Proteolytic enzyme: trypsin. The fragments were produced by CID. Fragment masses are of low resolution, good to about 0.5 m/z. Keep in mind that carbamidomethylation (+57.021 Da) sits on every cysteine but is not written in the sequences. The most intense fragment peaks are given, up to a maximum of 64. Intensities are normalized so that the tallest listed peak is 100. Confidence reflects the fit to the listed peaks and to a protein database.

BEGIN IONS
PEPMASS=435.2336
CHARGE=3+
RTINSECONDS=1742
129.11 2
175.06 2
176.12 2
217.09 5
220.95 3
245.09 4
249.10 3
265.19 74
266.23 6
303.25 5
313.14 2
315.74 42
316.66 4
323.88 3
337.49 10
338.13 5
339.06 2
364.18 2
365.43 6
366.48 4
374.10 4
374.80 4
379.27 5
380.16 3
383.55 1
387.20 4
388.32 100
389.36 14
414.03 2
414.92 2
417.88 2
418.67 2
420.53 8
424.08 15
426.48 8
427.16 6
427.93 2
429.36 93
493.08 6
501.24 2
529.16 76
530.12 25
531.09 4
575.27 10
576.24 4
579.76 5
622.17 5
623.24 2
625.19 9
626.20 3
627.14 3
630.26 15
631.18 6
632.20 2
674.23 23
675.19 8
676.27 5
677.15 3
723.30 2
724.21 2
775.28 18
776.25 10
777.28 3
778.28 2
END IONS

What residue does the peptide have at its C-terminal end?
Arginine, written R.

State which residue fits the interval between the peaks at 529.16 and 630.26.
Taking the difference yields 101.10, in agreement with threonine (T), residue mass 101.05.

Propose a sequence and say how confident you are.
KMIMAVTPEQR
Match probability: 0.99

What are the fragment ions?
175.06: y1; 265.19: y4 2+; 315.74: y5 2+; 337.49: b6 2+; 388.32: b7 2+; 429.36: p-H2O 3+; 501.24: b9 2+; 529.16: y4; 530.12: y4 13C; 575.27: b5; 576.24: b5 13C; 630.26: y5; 631.18: y5 13C; 674.23: b6; 675.19: b6 13C; 775.28: b7; 776.25: b7 13C

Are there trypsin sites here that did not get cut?
1 in total, after K1.